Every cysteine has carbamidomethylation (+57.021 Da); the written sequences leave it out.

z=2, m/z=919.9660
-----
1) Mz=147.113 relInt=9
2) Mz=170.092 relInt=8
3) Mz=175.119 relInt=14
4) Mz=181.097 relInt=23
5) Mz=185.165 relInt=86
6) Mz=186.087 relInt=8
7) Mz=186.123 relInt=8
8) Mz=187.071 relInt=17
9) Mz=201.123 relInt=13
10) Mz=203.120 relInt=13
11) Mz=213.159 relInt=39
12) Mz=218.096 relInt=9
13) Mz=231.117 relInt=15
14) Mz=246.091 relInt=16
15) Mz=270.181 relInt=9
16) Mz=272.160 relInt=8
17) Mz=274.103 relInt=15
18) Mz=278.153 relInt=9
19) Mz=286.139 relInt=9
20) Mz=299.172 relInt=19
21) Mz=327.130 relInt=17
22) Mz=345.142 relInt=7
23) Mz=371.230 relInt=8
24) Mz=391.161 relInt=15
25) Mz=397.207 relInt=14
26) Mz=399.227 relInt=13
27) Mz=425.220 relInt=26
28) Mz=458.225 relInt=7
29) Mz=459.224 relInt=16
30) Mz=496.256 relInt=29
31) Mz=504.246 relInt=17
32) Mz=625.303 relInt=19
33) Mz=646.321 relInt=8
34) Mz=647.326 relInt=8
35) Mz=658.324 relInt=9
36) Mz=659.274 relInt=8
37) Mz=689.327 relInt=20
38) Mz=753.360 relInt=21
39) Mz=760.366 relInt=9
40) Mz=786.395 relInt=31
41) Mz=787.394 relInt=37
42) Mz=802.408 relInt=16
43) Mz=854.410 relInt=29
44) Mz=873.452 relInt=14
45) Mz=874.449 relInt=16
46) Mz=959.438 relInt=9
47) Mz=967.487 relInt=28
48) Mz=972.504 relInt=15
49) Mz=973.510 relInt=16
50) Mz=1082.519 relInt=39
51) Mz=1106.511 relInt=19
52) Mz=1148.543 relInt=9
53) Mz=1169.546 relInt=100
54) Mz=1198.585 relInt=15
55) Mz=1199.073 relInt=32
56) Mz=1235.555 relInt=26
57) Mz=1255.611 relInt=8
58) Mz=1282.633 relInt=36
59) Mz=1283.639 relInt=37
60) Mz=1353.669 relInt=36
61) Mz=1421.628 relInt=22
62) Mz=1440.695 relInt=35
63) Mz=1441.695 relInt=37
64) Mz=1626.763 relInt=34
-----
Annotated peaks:
147.113  y1 +K
278.153  y2 +M
425.220  y3 +F
496.256  y4 +A
625.303  y5 +E
753.360  y6 +Q
854.410  y7 +T
967.487  y8 +L
1082.519  y9 +D
1169.546  y10 +S
1282.633  y11 +L
1353.669  y12 +A
1440.695  y13 +S
1626.763  y15 +GE
213.159  b2 +LV
270.181  b3 +G
399.227  b4 +E
185.165  a2
371.230  a4
187.071  GE internal
201.123  LS internal
272.160  SAL internal
274.103  GES internal
286.139  VGE internal
345.142  GESA internal
458.225  DLTQ internal
1283.639  y11 isotope
1441.695  y13 isotope
ID: LVGESALSDLTQEAFMK
How sure: 99%
Mods: none
Theoretical neutral mass: 1837.9132 Da
Bond coverage: 15 of 16
Protein match: RNA polymerase sigma-E factor (rpoE, Q6MPH3)
Residues: 27-43
Taxon: Bdellovibrio bacteriovorus

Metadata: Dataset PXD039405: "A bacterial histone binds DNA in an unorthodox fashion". Proteins were cut into peptides with trypsin. Fragmented by HCD.